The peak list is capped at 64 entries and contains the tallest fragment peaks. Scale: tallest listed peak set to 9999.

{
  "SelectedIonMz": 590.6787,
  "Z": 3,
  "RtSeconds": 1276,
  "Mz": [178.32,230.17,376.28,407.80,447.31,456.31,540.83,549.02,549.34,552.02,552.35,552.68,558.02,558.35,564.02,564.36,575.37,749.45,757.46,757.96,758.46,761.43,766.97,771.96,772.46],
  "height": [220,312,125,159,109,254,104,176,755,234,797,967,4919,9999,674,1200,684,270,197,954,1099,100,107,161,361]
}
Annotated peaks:
| m/z | ion |
|---|---|
| 376.28 | y1 |
| 447.31 | y2 |
| 575.37 | y4 |
| 761.43 | y6 |
| 558.35 | y4-NH3 |
| 456.31 | b4-H3PO4++ |
| 549.34 | b6-H3PO4++ |
| 558.02 | parent-H3PO4+++ |
| 230.17 | intact tag |
Hits:
- [+229.1629]-RK[+229.1629]VS[+79.9663]ADGAAK[+229.1629] - strong, 90%
Modified residues: a TMT 6/10/11-plex tag on the N-terminus, a TMT 6/10/11-plex tag on K2, phosphorylation on S4 and a TMT 6/10/11-plex tag on K10
Chemical formula: C65[13C]12H136N18[15N]3O23P
Calculated monoisotopic mass: 1769.0169 Da
Observed mass: 1769.014 Da

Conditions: organism=Mus musculus. The sample: strain: C57BL/6J; material: quadriceps muscle; extract: TiO2 phosphopeptide enrichment (acetyl-lysine flow-through); sex: female; mixed groups: young, aged, aged + Corylin, pooled reference. The proteins were cleaved with trypsin. Acquisition was done on Orbitrap Fusion Lumos.